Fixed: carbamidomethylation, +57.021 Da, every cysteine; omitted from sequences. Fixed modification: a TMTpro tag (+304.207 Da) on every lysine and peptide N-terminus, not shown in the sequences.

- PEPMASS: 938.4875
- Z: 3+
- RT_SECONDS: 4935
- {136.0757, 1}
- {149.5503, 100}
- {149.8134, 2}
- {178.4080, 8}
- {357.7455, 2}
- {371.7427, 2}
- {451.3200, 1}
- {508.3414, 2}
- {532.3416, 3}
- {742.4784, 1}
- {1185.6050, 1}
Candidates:
- INPIYDALSYSSPSDSYQGK, 0.90
Elemental formula: C114[13C]14H195N25[15N]4O41
Calculated monoisotopic mass: 2812.4416 Da
Explained intensity: 8%
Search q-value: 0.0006
From protein: Nectin-2 (NECTIN2, Q92692)
Interpreted peaks: y1 = 451.3200, y2 = 508.3414, y8 = 1185.6050, b2 = 532.3416, b4 = 742.4784, imm Y = 136.0757

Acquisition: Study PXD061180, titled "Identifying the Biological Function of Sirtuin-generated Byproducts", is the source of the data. The biological source of the sample is Homo sapiens. Sample conditions: strain: HCT116; material: cell lysate; extract: soluble fraction after 48-58 °C heat gradient; multiplexed treatments: water control, O-acetyl-ADP-ribose, ADP-ribose, nicotinamide, NAD, AMP (1 mM each). Proteolysis: trypsin. The peptide ions were fragmented by HCD; the mass spectrometer was Orbitrap Fusion Lumos.